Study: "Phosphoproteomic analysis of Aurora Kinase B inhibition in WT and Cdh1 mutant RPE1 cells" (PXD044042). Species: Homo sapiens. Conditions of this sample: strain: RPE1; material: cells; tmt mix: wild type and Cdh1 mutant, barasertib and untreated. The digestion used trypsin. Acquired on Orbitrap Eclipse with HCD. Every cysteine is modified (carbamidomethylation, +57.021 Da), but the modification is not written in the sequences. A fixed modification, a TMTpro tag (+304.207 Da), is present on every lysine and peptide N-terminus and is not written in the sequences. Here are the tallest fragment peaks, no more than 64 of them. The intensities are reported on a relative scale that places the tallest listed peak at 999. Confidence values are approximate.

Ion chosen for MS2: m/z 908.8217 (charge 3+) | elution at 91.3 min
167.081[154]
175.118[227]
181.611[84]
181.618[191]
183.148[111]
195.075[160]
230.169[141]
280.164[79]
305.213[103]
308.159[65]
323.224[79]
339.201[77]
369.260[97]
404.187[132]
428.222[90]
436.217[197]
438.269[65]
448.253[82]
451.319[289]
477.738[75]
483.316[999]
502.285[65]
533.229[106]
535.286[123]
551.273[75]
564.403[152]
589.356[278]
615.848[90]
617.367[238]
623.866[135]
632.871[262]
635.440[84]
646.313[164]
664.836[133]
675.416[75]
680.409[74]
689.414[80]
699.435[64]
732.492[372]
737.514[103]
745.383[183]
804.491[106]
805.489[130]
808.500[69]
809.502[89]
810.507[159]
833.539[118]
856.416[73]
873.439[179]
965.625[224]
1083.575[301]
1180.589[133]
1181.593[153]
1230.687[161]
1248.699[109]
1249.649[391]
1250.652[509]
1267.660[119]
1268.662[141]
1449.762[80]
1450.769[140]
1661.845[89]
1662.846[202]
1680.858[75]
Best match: KLDPDSIPS(ph)PIQVIENDR, low, 60% / KLDPDS(ph)IPSPIQVIENDR, very low, 35%
The fragments leave the site open.
What each peak is for the leading candidate: 175.118 is y1 +R, 404.187 is y3 +ND, 533.229 is y4 +E, 646.313 is y5 +I, 745.383 is y6 +V, 873.439 is y7 +Q, 1083.575 is y9 +PI, 737.514 is b1 +K, 369.260 is b1^2, 965.625 is b3 +LD, 483.316 is b3^2, 589.356 is b5^2 +PD, 632.871 is b6^2 +S, 689.414 is b7^2 +I, 856.416 is y7-NH3, 428.222 is y7-H2O^2, 1249.649 is y11-H3PO4, 1449.762 is y13-H3PO4, 1661.845 is y15-H3PO4, 623.866 is b6-H2O^2, 680.409 is b7-H2O^2, 339.201 is int. PIQ, 438.269 is int. PIQV, 305.213 is tag ion, 1250.652 is y11-H3PO4 iso1, 1450.769 is y13-H3PO4 iso1